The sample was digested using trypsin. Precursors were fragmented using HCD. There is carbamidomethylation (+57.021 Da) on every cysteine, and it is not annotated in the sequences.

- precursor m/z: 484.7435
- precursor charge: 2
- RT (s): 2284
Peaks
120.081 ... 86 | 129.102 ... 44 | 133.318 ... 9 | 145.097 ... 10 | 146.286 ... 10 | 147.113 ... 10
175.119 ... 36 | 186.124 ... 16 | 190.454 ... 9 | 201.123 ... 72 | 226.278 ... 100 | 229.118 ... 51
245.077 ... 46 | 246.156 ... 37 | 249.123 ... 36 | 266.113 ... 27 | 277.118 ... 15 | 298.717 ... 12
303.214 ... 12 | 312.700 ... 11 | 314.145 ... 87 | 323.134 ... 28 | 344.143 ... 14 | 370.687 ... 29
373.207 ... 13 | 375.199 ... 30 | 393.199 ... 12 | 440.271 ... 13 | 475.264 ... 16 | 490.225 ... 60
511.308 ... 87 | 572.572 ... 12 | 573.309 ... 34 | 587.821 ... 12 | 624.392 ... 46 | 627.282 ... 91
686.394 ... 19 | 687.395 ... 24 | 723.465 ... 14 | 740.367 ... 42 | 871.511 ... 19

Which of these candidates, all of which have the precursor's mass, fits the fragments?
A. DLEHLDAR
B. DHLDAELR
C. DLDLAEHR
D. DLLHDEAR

Result: D, DLLHDEAR.

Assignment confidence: secure
Fragment matches: {"y1": 175.119, "y2": 246.156, "y3": 375.199, "y4": 490.225, "y5": 627.282, "y5++": 314.145, "y6": 740.367, "y6++": 370.687, "b2": 229.118, "a2": 201.123}